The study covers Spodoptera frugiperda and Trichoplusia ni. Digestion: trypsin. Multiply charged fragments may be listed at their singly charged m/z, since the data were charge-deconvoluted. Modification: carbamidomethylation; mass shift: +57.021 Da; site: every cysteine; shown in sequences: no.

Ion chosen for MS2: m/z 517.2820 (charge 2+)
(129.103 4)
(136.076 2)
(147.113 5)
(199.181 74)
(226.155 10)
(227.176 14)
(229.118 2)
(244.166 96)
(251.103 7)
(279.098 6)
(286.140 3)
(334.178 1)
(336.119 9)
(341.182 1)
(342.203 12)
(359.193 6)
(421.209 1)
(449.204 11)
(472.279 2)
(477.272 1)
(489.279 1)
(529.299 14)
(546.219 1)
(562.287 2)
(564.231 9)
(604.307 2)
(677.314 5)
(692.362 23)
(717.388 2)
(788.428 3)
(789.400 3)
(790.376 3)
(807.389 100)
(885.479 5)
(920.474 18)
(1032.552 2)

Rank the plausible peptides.
LIDYGLDPK, probability 0.99

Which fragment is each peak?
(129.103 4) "y1-H2O"
(136.076 2) "imm. Y"
(147.113 5) "y1"
(199.181 74) "a2"
(226.155 10) "y2-H2O"
(227.176 14) "b2"
(229.118 2) "int(ID)"
(244.166 96) "y2"
(251.103 7) "int(DY-CO)"
(279.098 6) "int(DY)"
(286.140 3) "int(GLD)"
(334.178 1) "int(YGL)"
(336.119 9) "int(DYG)"
(341.182 1) "y3-H2O"
(342.203 12) "b3"
(359.193 6) "y3"
(421.209 1) "?"
(449.204 11) "int(IDYG)"
(472.279 2) "y4"
(477.272 1) "?"
(489.279 1) "?"
(529.299 14) "y5"
(546.219 1) "?"
(562.287 2) "b5"
(564.231 9) "?"
(604.307 2) "?"
(677.314 5) "?"
(692.362 23) "y6"
(717.388 2) "?"
(788.428 3) "?"
(789.400 3) "?"
(790.376 3) "?"
(807.389 100) "y7"
(885.479 5) "?"
(920.474 18) "y8"
(1032.552 2) "?"